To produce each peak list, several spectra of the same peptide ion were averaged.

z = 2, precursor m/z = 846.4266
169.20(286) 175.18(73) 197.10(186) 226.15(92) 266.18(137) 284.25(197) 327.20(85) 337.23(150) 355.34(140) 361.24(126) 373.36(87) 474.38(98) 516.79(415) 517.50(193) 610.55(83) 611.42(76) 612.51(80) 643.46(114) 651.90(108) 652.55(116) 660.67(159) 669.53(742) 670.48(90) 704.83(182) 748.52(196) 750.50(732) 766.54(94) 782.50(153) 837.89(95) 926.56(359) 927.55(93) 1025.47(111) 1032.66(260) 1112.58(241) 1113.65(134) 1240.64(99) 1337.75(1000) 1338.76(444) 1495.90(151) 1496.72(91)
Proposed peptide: PVSAPQSVSNNHLGER
Conf.: 99%
Also possible: -
PTMs: none | Elemental formula: C70H114N24O25 | Calculated mass: 1690.8387 Da | Matched intensity: 75% | Bond coverage: 11 of 15 | Stretches of unproven order: P1-V2, S9-N11, G14-E15
Peak annotations: [(175.18, "y1"), (361.24, "y3"), (474.38, "y4"), (611.42, "y5"), (926.56, "y8"), (1025.47, "y9"), (1112.58, "y10"), (1240.64, "y11"), (1337.75, "y12"), (669.53, "y12^2"), (704.83, "y13^2"), (1495.90, "y14"), (197.10, "b2"), (284.25, "b3"), (355.34, "b4"), (766.54, "b8"), (266.18, "b3-H2O"), (337.23, "b4-H2O"), (750.50, "b15-H2O^2"), (169.20, "a2"), (327.20, "a4"), (748.52, "b8-H2O or y14^2"), (927.55, "y8+i"), (1113.65, "y10+i"), (1338.76, "y12+i"), (1496.72, "y14+i")]

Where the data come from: Organism(s): Zea mays. For these spectra the fragmentation method was HCD. Low-resolution MS/MS; allow 0.5 m/z on fragment masses.